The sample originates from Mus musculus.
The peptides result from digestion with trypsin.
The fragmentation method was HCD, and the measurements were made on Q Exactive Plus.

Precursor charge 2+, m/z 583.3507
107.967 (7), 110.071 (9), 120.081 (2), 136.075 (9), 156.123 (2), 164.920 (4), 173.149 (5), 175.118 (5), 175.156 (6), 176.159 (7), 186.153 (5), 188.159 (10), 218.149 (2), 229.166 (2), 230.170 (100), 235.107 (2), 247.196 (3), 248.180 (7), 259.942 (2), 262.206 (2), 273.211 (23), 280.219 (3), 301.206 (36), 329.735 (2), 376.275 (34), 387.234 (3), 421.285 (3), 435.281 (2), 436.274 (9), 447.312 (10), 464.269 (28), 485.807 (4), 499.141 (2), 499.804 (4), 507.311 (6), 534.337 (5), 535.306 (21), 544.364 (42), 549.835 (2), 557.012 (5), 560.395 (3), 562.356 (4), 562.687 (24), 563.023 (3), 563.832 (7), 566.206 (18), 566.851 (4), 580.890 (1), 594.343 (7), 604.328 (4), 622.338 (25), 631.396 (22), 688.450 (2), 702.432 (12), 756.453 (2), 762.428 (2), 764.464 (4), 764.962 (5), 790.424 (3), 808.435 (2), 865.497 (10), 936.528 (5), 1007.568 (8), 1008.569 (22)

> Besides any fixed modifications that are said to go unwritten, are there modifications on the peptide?
Modified: yes (a TMT 6/10/11-plex tag on the N-terminus and a TMT 6/10/11-plex tag on K7).

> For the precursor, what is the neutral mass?
Result 1164.687 Da; calc: (m/z − 1.00728) × 2.

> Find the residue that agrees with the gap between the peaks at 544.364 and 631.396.
gap=87.032; residue=serine (S); residue mass=87.032

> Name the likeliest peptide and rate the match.
(+229.16)-AYASPAK(+229.16) (prob. 99%)

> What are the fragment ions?
376.275 [y1], 447.312 [y2], 544.364 [y3], 631.396 [y4], 702.432 [y5], 865.497 [y6], 301.206 [b1], 464.269 [b2], 535.306 [b3], 622.338 [b4], 790.424 [b6], 604.328 [b4-H2O], 273.211 [a1], 436.274 [a2], 507.311 [a3], 594.343 [a4], 762.428 [a6], 235.107 [internal YA], 136.075 [immonium Y], 230.170 [whole tag]

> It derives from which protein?
Glutamine amidotransferase-like class 1 domain-containing protein 1 (Gatd1, Q8BFQ8), residues 71 to 77.

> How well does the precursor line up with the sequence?
The m/z should be 583.3527 in theory, so the error is -3.4 ppm.

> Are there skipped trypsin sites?
The peptide contains none.

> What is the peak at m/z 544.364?
m/z 544.364 is due to y3, that is, the last 3 residues (PAK), charge 1+.